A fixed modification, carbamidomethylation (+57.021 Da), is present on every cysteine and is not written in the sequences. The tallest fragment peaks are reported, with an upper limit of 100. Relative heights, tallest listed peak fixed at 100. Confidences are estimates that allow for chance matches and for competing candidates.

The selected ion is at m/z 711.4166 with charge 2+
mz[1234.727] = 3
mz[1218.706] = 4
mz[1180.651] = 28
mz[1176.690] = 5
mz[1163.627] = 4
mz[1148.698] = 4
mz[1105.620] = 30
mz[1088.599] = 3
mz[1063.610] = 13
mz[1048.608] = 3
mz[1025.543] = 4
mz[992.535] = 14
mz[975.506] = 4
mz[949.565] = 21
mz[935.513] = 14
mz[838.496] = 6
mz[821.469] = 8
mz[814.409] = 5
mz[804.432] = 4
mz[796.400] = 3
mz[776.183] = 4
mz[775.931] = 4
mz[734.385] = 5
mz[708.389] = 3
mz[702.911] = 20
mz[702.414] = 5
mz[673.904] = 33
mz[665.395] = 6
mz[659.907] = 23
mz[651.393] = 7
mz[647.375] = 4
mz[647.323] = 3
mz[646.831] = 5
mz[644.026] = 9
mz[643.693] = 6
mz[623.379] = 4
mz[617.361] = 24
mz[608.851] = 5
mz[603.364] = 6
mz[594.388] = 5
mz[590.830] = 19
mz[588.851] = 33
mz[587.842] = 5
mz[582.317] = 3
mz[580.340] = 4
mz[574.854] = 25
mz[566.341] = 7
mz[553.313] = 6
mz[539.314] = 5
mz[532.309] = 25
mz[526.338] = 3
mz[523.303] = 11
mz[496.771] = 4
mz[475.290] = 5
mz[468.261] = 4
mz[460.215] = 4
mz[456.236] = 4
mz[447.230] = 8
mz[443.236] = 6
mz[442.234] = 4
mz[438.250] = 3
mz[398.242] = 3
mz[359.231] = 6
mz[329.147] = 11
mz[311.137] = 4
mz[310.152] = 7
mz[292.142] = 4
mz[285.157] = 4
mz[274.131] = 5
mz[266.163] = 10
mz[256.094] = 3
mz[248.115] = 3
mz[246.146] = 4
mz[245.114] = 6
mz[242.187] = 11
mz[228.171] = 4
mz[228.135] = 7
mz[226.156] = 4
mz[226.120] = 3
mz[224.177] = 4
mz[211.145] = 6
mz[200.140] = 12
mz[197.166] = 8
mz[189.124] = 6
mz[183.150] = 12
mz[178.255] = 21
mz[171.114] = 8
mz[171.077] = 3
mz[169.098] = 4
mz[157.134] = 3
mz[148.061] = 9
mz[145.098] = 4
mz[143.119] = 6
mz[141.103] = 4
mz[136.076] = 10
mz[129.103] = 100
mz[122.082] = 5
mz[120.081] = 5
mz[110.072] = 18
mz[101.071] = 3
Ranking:
1) KLPRYYKNIGLG	0.99
Mods: none
Theoretical neutral mass: 1420.8191 Da
Precursor mass error: -0.3 ppm
Bond coverage: 8 of 11
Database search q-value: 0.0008
Species: Homo sapiens
Order not fixed by the main ion series: P3-Y6
Labelled peaks:
b11(2+): 673.904
b9(2+): 588.851
y10: 1180.651
b8(2+): 532.309
b10(2+): 617.361
b7: 949.565
precursor-17(2+): 702.911
y10(2+): 590.830
b8: 1063.610
b8-18(2+): 523.303
b2: 242.187
imm(Y): 136.076
b6: 821.469
y2-18: 171.114
y3-18: 228.135
b11-17(2+): 665.395
y4: 359.231
y2: 189.124
b10-17(2+): 608.851
b7(2+): 475.290
precursor-18(2+): 702.414
b9: 1176.690
b9-17(2+): 580.340
y11(2+): 647.375
y10-17: 1163.627
b2-18: 224.177
int NIG: 285.157
y3: 246.146
a9: 1148.698
int NIGL: 398.242
y10-17(2+): 582.317
int PRYYK: 708.389

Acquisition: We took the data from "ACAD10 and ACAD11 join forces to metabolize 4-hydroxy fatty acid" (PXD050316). This one is from Homo sapiens. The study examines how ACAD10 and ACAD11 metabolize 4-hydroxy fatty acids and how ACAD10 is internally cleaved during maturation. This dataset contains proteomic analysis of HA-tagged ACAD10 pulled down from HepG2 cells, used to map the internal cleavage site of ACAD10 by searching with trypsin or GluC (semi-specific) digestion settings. HA/SBP-tagged ACAD10 affinity-purified from HepG2 lysate with anti-HA or streptavidin beads; S-Trap digestion with trypsin/LysC; nano-LC reversed-phase C18 gradient; Orbitrap Fusion Lumos DDA with HCD, Orbitrap MS1/MS2; Proteome Discoverer Sequest search. The sample: material: cell lysate affinity pull-down; extract: anti-HA pull-down. The peptides come from proteins digested with Glu-C. Fragmentation: HCD; instrument: Orbitrap Fusion Lumos.